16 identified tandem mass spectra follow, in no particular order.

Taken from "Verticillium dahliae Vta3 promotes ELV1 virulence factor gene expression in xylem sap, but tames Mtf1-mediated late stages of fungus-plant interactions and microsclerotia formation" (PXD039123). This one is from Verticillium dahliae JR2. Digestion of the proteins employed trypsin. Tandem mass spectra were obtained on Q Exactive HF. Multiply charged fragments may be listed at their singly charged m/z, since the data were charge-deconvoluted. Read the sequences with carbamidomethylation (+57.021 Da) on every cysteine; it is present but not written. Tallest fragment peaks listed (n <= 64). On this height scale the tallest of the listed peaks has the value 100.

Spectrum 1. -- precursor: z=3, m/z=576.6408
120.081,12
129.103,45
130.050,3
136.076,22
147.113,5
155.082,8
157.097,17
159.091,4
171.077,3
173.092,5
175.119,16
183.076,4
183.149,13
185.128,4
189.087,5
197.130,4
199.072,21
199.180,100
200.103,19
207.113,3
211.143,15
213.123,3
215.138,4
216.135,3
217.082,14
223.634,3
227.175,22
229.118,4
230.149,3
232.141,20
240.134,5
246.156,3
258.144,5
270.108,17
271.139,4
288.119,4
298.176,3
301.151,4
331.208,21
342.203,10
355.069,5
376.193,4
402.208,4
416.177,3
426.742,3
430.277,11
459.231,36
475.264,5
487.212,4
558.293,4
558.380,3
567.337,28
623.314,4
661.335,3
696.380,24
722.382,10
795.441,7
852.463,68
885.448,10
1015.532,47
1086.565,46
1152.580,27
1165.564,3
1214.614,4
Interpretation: LLDTAQAYGVEHVVGR, probability 99%
Assigned peaks:
175.119: y1
232.141: y2
331.208: y3
430.277: y4
567.337: y5
696.380: y6
795.441: y7
852.463: y8
426.742: y8(2+)
1015.532: y9
1086.565: y10
1214.614: y11
227.175: b2
342.203: b3
199.180: a2
129.103: int(GV-CO)
155.082: int(TA-H2O)
157.097: int(GV)
173.092: int(TA)
189.087: int(DT-CO)
199.072: int(DT-H2O)
200.103: int(AQ)
217.082: int(DT)
229.118: int(LD)
270.108: int(DTA-H2O)
271.139: int(AQA)
288.119: int(DTA)
301.151: int(TAQ)
416.177: int(DTAQ)
136.076: immonium Y

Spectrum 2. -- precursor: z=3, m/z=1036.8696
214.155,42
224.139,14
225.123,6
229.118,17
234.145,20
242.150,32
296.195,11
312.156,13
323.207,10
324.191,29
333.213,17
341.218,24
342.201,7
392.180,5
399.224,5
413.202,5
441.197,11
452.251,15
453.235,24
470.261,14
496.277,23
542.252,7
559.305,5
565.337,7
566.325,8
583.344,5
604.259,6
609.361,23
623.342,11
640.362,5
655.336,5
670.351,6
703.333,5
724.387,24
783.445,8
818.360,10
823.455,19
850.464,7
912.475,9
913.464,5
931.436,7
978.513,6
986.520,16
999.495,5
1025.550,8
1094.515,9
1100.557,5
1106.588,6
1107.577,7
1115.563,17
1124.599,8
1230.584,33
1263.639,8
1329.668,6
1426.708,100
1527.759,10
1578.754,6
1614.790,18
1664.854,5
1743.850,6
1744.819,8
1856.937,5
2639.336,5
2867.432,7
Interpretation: QLVELGLDQQKLESTPVDEYVDLYVSK, probability 99%
Assigned peaks:
234.145: y2
333.213: y3
496.277: y4
609.361: y5
724.387: y6
823.455: y7
986.520: y8
1115.563: y9
1230.584: y10
1329.668: y11
1426.708: y12
1527.759: y13
1614.790: y14
1263.639: y22(2+)
2639.336: y23
2867.432: y25
242.150: b2
341.218: b3
470.261: b4
583.344: b5
640.362: b6
1124.599: b10
224.139: b2-H2O
225.123: b2-NH3
323.207: b3-H2O
324.191: b3-NH3
452.251: b4-H2O
453.235: b4-NH3
565.337: b5-H2O
623.342: b6-NH3
850.464: b8-H2O
1106.588: b10-H2O
1107.577: b10-NH3
214.155: a2
229.118: int(VE)
312.156: int(PVD)
342.201: int(LVE)
392.180: int(EYV)
399.224: int(VELG)
413.202: int(TPVD)
441.197: int(PVDE)
604.259: int(PVDEY)
703.333: int(PVDEYV)

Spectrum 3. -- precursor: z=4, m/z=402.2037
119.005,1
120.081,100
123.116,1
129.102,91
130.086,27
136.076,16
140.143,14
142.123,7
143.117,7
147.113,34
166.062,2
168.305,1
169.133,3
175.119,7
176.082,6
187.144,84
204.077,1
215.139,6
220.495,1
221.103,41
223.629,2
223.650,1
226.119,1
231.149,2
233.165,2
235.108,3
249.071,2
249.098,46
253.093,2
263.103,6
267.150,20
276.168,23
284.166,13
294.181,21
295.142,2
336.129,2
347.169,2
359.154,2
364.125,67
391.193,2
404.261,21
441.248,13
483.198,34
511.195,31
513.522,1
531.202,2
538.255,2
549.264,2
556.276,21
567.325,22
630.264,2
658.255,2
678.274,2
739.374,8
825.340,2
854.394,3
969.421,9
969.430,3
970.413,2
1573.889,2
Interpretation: KKYFDGEDMFVVK, probability 85%; else none of these, probability 15%
Assigned peaks:
147.113: y1
129.102: b2(2+)
567.325: b4
284.166: b4(2+)
739.374: b6
130.086: y1-NH3
120.081: immonium F
136.076: immonium Y

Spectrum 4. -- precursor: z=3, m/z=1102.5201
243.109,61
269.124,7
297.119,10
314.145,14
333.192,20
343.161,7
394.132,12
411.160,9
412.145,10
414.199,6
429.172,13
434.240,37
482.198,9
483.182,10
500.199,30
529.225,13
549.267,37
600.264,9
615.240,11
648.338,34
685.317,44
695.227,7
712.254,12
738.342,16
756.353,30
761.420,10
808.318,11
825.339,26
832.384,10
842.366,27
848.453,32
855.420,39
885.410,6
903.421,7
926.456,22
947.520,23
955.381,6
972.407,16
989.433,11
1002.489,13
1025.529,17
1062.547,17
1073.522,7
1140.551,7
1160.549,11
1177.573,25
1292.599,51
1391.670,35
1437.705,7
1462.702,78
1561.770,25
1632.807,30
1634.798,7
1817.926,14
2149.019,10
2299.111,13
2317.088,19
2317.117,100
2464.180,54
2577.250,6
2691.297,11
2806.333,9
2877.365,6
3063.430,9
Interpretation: NGAADADNLFPASEDGKAVAVDDDVSIVDTWK, probability 99%
Assigned peaks:
333.192: y2
434.240: y3
549.267: y4
648.338: y5
761.420: y6
848.453: y7
947.520: y8
1062.547: y9
1177.573: y10
1292.599: y11
1391.670: y12
1462.702: y13
1561.770: y14
1632.807: y15
1817.926: y17
2149.019: y20
2317.117: y22
2464.180: y23
2577.250: y24
2691.297: y25
2806.333: y26
2877.365: y27
3063.430: y29
243.109: b3
314.145: b4
429.172: b5
615.240: b7
842.366: b9
989.433: b10
1160.549: y10-NH3
2299.111: y22-H2O
297.119: b4-NH3
411.160: b5-H2O
412.145: b5-NH3
482.198: b6-H2O
483.182: b6-NH3
712.254: b8-NH3
825.339: b9-NH3
972.407: b10-NH3
343.161: int(DNL)
414.199: int(ADNL)
500.199: int(PASED)

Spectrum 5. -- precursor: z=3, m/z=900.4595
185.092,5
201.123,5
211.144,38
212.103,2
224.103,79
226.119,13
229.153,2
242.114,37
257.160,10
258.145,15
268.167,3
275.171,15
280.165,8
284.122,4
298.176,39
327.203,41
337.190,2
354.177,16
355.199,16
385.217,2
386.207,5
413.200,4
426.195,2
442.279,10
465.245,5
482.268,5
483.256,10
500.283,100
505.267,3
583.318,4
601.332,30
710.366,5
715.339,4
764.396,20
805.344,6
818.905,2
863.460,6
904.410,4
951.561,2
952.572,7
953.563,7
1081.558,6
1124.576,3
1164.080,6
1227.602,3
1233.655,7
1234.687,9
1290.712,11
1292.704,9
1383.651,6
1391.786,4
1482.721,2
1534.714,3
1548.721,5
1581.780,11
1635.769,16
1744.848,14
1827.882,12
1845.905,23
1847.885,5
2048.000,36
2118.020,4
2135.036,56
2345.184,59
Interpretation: GSPIPISPSIDTWDRDVVYTPQQK, probability 90%
Assigned peaks:
275.171: y2
500.283: y4
601.332: y5
764.396: y6
863.460: y7
1233.655: y10
2048.000: y17
2135.036: y18
1124.576: y19(2+)
2345.184: y20
242.114: b3
355.199: b4
257.160: y2-H2O
258.145: y2-NH3
385.217: y3-H2O
386.207: y3-NH3
483.256: y4-NH3
583.318: y5-H2O
1845.905: y15-H2O
2118.020: y18-NH3
1164.080: y20-H2O(2+)
224.103: b3-H2O
337.190: b4-H2O
327.203: a4
185.092: int(SP)
201.123: int(IS)
211.144: int(PI)
226.119: int(PQ)
280.165: int(SPI-H2O)
298.176: int(SPI)
354.177: int(PQQ)
413.200: int(PSID)

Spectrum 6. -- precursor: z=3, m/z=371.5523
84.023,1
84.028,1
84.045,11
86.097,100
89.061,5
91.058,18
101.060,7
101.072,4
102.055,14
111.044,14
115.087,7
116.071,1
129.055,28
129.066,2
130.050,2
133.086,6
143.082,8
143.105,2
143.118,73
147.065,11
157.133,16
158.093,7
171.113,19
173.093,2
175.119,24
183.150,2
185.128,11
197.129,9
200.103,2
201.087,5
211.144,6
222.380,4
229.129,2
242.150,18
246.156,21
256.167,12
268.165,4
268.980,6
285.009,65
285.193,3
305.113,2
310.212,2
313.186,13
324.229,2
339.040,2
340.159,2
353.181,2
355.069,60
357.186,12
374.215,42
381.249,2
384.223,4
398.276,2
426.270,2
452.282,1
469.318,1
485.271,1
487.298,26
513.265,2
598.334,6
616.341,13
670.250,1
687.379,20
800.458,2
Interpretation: GLAALAEIQAR, probability 99%
Assigned peaks:
175.119: y1
246.156: y2
374.215: y3
487.298: y4
616.341: y5
687.379: y6
800.458: y7
171.113: b2
242.150: b3
313.186: b4
426.270: b5
158.093: y1-NH3
229.129: y2-NH3
357.186: y3-NH3
598.334: y5-H2O
143.118: a2
285.193: a4
398.276: a5
115.087: int(AA-CO)
143.082: int(AA)
157.133: int(LA-CO)
173.093: int(AE-CO)
185.128: int(LA)
200.103: int(QA)
201.087: int(AE)
256.167: int(LAA)
84.045: immonium E-H2O
86.097: immonium L/I
101.072: immonium Q
102.055: immonium E

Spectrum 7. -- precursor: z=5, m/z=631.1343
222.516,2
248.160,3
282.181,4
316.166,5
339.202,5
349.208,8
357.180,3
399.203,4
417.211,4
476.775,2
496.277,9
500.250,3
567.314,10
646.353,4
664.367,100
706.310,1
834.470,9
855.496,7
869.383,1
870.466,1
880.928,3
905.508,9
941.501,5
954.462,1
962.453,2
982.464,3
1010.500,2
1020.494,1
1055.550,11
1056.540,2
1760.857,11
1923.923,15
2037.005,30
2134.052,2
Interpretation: KADEILRNDPDLNHEYLPIAGLPAFTTK, probability 90%
Assigned peaks:
248.160: y2
349.208: y3
496.277: y4
567.314: y5
664.367: y6
834.470: y8
905.508: y9
1055.550: b9
1760.857: b15
880.928: b15(2+)
1923.923: b16
2037.005: b17
2134.052: b18
646.353: y6-H2O
1010.500: b17-NH3(2+)
282.181: int(PIA)
316.166: int(PAF)
339.202: int(PIAG)
417.211: int(PAFT)

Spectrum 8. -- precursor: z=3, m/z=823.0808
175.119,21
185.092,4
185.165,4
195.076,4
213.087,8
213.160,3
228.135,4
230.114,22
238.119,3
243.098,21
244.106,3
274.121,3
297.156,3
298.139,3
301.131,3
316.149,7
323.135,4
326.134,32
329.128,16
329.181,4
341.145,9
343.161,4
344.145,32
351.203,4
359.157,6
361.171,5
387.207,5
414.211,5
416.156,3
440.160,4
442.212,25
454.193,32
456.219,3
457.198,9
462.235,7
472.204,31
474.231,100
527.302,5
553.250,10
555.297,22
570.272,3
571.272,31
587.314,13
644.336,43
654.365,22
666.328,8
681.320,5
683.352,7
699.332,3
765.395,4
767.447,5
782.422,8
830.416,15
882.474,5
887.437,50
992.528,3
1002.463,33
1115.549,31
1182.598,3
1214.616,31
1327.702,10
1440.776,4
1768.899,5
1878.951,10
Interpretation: [+42.0106]-AETQVQPACLIVIDGWGIPSDR, probability 99%
Assigned peaks:
175.119: y1
474.231: y4
587.314: y5
644.336: y6
830.416: y7
887.437: y8
1002.463: y9
1115.549: y10
1214.616: y11
1327.702: y12
1440.776: y13
1768.899: y16
243.098: b2
344.145: b3
472.204: b4
571.272: b5
699.332: b6
456.219: y4-H2O
1878.951: y17-H2O
326.134: b3-H2O
454.193: b4-H2O
681.320: b6-H2O
316.149: a3
185.092: int(PS)
185.165: int(IV-CO)
213.160: int(IV)
228.135: int(QV)
230.114: int(TQ)
244.106: int(GW)
274.121: int(CL)
297.156: int(QPA)
301.131: int(GWG)
329.128: int(PAC)
329.181: int(TQV)
341.145: int(ETQ-H2O)
359.157: int(ETQ)
387.207: int(CLI)
414.211: int(GWGI)
416.156: int(DGWG)
442.212: int(PACL)
555.297: int(PACLI)
654.365: int(PACLIV)

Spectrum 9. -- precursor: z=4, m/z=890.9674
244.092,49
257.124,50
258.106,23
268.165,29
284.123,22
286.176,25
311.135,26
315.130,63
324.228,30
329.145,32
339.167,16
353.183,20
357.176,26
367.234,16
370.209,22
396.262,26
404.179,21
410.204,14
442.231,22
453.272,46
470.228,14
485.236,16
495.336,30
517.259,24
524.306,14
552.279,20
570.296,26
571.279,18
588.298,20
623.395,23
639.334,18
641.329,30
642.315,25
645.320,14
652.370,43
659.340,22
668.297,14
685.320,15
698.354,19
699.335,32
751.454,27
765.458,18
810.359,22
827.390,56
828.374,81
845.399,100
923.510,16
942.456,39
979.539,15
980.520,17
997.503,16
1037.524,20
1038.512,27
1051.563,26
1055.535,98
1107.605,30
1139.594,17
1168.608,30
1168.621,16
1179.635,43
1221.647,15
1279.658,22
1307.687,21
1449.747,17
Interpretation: TLASNTAGEPILEAQIQQAEEVKPVAVQQLGGEAA, probability 90%
Assigned peaks:
404.179: y5
517.259: y6
645.320: y7
1139.594: y12
286.176: b3
588.298: b6
659.340: b7
845.399: b9
942.456: b10
1055.535: b11
1168.621: b12
329.145: y4-H2O
268.165: b3-H2O
470.228: b5-NH3
641.329: b7-H2O
642.315: b7-NH3
699.335: b8-NH3
827.390: b9-H2O
828.374: b9-NH3
1037.524: b11-H2O
1038.512: b11-NH3
1279.658: b13-H2O
244.092: int(GGE)
257.124: int(QQ)
258.106: int(AGE)
284.123: int(GEP)
315.130: int(GGEA)
324.228: int(PIL)
357.176: int(LGGE)
367.234: int(PVAV)
370.209: int(QIQ)
396.262: int(KPVA)
442.231: int(LEAQ)
453.272: int(EPIL)
524.306: int(PILEA)
652.370: int(PILEAQ)

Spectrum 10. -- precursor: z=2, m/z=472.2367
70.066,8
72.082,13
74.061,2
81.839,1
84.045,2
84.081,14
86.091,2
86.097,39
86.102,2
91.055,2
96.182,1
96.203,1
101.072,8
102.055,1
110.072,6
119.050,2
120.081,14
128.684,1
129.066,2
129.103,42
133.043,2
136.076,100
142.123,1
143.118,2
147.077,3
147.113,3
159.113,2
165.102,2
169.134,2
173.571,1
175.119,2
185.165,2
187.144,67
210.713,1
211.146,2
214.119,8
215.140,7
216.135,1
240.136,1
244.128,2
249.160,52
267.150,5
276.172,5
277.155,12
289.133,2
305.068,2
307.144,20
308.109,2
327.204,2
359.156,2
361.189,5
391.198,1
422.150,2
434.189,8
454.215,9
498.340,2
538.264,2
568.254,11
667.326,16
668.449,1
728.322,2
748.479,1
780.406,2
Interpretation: YLVNFCK, probability 99%
Assigned peaks:
147.113: y1
307.144: y2
454.215: y3
568.254: y4
667.326: y5
780.406: y6
277.155: b2
129.103: y1-H2O
289.133: y2-H2O
249.160: a2
214.119: int(VN)
308.109: int(FC)
327.204: int(LVN)
361.189: int(VNF)
422.150: int(NFC)
72.082: immonium V
84.081: immonium K-NH3
86.097: immonium L/I
120.081: immonium F
133.043: immonium C(cam)
136.076: immonium Y

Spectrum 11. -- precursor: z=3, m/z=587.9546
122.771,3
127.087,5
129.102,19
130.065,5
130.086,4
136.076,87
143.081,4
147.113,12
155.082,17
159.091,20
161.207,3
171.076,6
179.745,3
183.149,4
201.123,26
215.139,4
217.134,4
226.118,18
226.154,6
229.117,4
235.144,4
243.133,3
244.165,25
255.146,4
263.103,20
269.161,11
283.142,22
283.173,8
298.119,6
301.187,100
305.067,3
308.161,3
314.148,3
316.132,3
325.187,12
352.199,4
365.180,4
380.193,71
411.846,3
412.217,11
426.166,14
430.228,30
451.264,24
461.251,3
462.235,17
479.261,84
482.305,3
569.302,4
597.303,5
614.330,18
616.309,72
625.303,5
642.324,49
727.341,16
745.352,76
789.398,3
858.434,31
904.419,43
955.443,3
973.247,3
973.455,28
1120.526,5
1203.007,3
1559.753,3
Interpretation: PGPQVYFDIEWEGPK, probability 99%
Assigned peaks:
147.113: y1
244.165: y2
301.187: y3
430.228: y4
616.309: y5
745.352: y6
858.434: y7
973.455: y8
1120.526: y9
155.082: b2
380.193: b4
479.261: b5
642.324: b6
789.398: b7
904.419: b8
129.102: y1-H2O
130.086: y1-NH3
226.154: y2-H2O
412.217: y4-H2O
727.341: y6-H2O
955.443: y8-H2O
461.251: b5-H2O
462.235: b5-NH3
625.303: b6-NH3
127.087: a2
352.199: a4
451.264: a5
614.330: a6
201.123: int(DI-CO)
215.139: int(IE-CO)
226.118: int(PQ)
229.117: int(DI)
243.133: int(IE)
263.103: int(FD)
283.142: int(GPQ)
298.119: int(EW-H2O)
316.132: int(EW)
325.187: int(PQV)
426.166: int(YFD)
136.076: immonium Y
159.091: immonium W

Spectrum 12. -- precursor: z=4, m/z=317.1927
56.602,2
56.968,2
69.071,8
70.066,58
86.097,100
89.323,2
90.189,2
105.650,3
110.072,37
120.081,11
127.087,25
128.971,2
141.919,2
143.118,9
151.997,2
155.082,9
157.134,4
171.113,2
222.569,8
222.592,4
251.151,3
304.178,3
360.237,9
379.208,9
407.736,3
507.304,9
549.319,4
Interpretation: IGPALHGLFGRK, probability 90%
Assigned peaks:
360.237: y3
507.304: y4
407.736: y7(2+)
171.113: b2
143.118: a2
127.087: int(GP-CO)
155.082: int(GP)
251.151: int(LH)
379.208: int(ALHG)
70.066: immonium P
86.097: immonium L/I
110.072: immonium H
120.081: immonium F

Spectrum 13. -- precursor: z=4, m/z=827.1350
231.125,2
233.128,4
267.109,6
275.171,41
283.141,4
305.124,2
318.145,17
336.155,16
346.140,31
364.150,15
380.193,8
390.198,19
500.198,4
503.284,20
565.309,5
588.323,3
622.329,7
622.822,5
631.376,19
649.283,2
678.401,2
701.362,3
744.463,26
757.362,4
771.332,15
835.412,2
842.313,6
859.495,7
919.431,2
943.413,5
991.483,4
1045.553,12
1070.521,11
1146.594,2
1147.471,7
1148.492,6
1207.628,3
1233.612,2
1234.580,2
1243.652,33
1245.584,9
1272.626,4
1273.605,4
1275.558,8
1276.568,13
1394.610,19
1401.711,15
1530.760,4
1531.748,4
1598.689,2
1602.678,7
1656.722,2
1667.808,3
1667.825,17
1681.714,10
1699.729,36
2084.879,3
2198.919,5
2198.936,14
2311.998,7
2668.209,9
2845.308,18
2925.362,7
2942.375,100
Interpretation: [+42.0106]-ASYPPGQCCAATGFKHEGTPTGEDIKIDAGK, probability 90%
Assigned peaks:
275.171: y3
390.198: y4
503.284: y5
631.376: y6
744.463: y7
859.495: y8
1045.553: y10
1146.594: y11
1243.652: y12
622.329: y12(2+)
1401.711: y14
701.362: y14(2+)
1530.760: y15
1667.825: y16
2845.308: y27
2942.375: y28
364.150: b3
2925.362: y28-NH3
346.140: b3-H2O
336.155: a3
267.109: int(HE)
283.141: int(PGQ)
380.193: int(PPGQ)
500.198: int(PTGED)

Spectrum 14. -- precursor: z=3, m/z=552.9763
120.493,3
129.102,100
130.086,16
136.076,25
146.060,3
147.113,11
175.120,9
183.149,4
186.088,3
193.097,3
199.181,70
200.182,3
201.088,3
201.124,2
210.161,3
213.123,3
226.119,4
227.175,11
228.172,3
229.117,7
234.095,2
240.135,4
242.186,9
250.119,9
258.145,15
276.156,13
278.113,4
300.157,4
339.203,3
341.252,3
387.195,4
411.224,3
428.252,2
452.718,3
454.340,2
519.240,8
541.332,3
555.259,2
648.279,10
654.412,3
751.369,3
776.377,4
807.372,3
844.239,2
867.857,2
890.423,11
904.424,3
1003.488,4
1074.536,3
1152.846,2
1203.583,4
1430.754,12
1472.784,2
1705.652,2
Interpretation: IIKVEAINKENEEK, probability 99%
Assigned peaks:
147.113: y1
276.156: y2
519.240: y4
648.279: y5
776.377: y6
890.423: y7
1003.488: y8
1074.536: y9
1203.583: y10
1430.754: y12
227.175: b2
454.340: b4
654.412: b6
129.102: y1-H2O
130.086: y1-NH3
258.145: y2-H2O
387.195: y3-H2O
199.181: a2
201.088: int(EA)
201.124: int(VE-CO)
228.172: int(KV)
229.117: int(VE)
242.186: int(IK)
300.157: int(VEA)
341.252: int(IKV)
428.252: int(KVEA)
200.182: a2 M+1

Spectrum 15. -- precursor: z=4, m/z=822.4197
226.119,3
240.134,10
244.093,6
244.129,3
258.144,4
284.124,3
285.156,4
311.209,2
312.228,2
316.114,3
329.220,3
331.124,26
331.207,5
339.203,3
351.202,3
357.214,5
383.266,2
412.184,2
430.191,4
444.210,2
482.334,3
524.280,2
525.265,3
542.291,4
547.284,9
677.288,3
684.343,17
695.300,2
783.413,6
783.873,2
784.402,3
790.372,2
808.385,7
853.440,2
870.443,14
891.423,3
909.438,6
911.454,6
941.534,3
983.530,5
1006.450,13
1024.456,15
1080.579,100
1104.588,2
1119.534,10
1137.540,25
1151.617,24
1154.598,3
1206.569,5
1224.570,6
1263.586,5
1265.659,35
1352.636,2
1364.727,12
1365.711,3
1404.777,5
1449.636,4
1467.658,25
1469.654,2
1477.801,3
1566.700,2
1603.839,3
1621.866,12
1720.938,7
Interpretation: EGEIEHLTDISGADVVGSLVNAPLSVHSEGVR, probability 99%
Assigned peaks:
331.207: y3
547.284: y5
684.343: y6
783.413: y7
870.443: y8
983.530: y9
1080.579: y10
1151.617: y11
1265.659: y12
1364.727: y13
1477.801: y14
1621.866: y16
1720.938: y17
316.114: b3
695.300: b6
808.385: b7
909.438: b8
1024.456: b9
1137.540: b10
1224.570: b11
1352.636: b13
1467.658: b14
783.873: b15(2+)
1603.839: y16-H2O
677.288: b6-H2O
790.372: b7-H2O
891.423: b8-H2O
1006.450: b9-H2O
1119.534: b10-H2O
1206.569: b11-H2O
1263.586: b12-H2O
1449.636: b14-H2O
226.119: int(VGS-H2O)
240.134: int(ISG-H2O)
244.093: int(GAD)
244.129: int(VGS)
258.144: int(ISG)
285.156: int(VNA)
331.124: int(SGAD)
357.214: int(VGSL)

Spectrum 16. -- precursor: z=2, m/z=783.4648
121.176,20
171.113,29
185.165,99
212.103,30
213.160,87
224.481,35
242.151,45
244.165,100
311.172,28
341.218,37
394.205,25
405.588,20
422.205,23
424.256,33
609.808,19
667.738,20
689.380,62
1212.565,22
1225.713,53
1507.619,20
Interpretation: IVQPNVLIGTSTVPK, probability 90%
Assigned peaks:
244.165: y2
689.380: y7
1225.713: y12
213.160: b2
341.218: b3
185.165: a2
171.113: int(IG)
212.103: int(PN)
311.172: int(PNV)
424.256: int(PNVL)